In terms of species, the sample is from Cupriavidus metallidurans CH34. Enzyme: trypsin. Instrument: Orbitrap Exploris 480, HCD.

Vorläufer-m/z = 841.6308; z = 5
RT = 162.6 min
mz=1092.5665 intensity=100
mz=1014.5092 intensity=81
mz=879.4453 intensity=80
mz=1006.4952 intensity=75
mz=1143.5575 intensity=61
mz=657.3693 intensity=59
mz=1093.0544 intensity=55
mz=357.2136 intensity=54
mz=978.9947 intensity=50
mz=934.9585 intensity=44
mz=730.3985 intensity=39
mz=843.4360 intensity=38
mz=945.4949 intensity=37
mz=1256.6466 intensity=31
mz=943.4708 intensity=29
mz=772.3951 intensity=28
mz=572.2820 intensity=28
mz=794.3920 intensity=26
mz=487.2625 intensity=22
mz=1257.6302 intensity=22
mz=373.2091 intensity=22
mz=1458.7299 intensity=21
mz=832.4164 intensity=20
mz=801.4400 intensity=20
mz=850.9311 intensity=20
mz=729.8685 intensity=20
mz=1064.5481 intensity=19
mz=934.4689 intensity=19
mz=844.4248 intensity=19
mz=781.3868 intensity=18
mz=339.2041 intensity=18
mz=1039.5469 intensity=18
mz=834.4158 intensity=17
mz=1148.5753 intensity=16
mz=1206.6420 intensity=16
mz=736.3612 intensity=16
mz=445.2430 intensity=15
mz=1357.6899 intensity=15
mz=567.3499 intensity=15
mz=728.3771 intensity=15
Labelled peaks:
y(4)	487.2625
y(6)	657.3693
y(7)	772.3951
y(8)	843.4360
y(9)	1006.4952
y(10)	1143.5575
y(10)++	572.2820
y(11)	1256.6466
y(12)	1357.6899
y(13)	1458.7299
y(13)++	729.8685
y(14)++	794.3920
y(15)++	850.9311
y(16)++	879.4453
y(17)++	943.4708
y(18)++	978.9947
y(19)++	1014.5092
b(3)	357.2136
b(5)	567.3499
b(7)	801.4400
b(9)	945.4949
b(10)	1092.5665
y(17)-H2O++	934.4689
y(17)-NH3++	934.9585
b(3)-H2O	339.2041
b(15)-H2O++	781.3868
internal PLYA	445.2430
Peptide: DKIPLYASGFLTDGTLEAQGVAAQGLETTLHYADGLTNPR
How sure: 99%
Other possibilities: none
Error: +1.2 ppm
Bonds covered: 20 of 39
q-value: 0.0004
Source protein: Extracellular ligand-binding receptor (Rmet_1226, Q1LP14)
Location: 254-293
Organism: Cupriavidus metallidurans